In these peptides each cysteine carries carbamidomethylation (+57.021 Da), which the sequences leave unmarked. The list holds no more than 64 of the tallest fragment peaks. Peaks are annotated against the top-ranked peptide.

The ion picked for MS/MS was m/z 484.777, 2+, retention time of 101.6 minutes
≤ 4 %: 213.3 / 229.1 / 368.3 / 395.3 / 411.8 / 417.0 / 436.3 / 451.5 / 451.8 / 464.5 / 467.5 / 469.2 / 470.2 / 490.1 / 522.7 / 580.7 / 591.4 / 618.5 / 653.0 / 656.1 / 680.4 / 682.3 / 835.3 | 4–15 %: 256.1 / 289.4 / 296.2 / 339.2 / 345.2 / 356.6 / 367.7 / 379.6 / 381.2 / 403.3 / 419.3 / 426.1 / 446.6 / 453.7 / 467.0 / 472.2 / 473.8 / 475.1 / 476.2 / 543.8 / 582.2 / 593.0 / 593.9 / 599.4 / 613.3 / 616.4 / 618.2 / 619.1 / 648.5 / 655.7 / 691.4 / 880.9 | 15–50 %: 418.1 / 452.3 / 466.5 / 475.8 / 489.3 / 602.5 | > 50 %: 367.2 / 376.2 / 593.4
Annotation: 289.4 y_2, 376.2 y_3, 489.3 y_4, 602.5 y_5, 296.2 b_3, 367.2 b_4, 593.4 b_6, 680.4 b_7, 472.2 y_4-NH3, 339.2 a_4, 475.8 parent-H2O(2+)
Likeliest peptide: [-17.0265]-QIAALLSNR - 90%
Modifications: cyclisation to pyroglutamate on the N-terminus
Calculated monoisotopic mass: 967.5451 Da
Explained intensity: 57%
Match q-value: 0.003
Protein's organism: Prymnesium parvum
Neutral mass: 967.539 Da

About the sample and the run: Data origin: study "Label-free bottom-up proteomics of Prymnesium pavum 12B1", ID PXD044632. organism=Prymnesium parvum. Experimental condition: strain: 12B1; material: lyophilized cell pellet; extract: tryptic peptides (urea/SDS lysate). Cleavage enzyme: trypsin. The fragmentation method was CID, and the measurements were made on Orbitrap Fusion. Fragment masses are of low resolution, good to about 0.5 m/z.